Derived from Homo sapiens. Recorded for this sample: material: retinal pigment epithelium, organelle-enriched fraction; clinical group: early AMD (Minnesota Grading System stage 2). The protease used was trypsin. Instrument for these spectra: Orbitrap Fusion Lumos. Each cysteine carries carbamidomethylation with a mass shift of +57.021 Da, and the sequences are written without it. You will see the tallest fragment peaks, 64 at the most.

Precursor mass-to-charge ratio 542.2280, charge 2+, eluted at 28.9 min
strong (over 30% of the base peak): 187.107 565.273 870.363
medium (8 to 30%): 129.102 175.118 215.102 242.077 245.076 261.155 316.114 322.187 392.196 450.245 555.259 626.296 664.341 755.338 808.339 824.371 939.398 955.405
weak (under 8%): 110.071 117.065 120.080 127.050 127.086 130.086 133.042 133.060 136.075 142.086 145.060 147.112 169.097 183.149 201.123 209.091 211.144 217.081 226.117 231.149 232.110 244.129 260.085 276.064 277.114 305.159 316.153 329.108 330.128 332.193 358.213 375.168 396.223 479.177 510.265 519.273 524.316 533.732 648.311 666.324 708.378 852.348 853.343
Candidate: GSDCVDQFR
Reliability: 0.99
Alternatives: none
Mods: only the fixed ones | Monoisotopic mass: 1082.4451 Da | Matched intensity: 28% | Backbone bonds with an ion: 7 of 8 | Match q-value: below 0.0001 | Protein match: Mitochondrial intermembrane space import and assembly protein 40 (CHCHD4, Q8N4Q1) | Organism: Homo sapiens | Observed mass: 1082.441 Da | Residues the ladder does not order: G1-S2
Fragment ions: a2 (117.065), imm(F) (120.080), b2-H2O (127.050), imm(C(cam)) (133.042), b2 (145.060), y1 (175.118), b3-H2O (242.077), b3 (260.085), y2-NH3 (305.159), y2 (322.187), y3 (450.245), y4 (565.273), y5 (664.341), y6 (824.371), y7 (939.398)
Further peaks fit a co-eluting peptide: DVDEAYMNK (2+), giving y1 (147.112), b2 (215.102), y2 (261.155), b3 (330.128), y3 (392.196), y4 (555.259), y5 (626.296), y6 (755.338), y7 (870.363)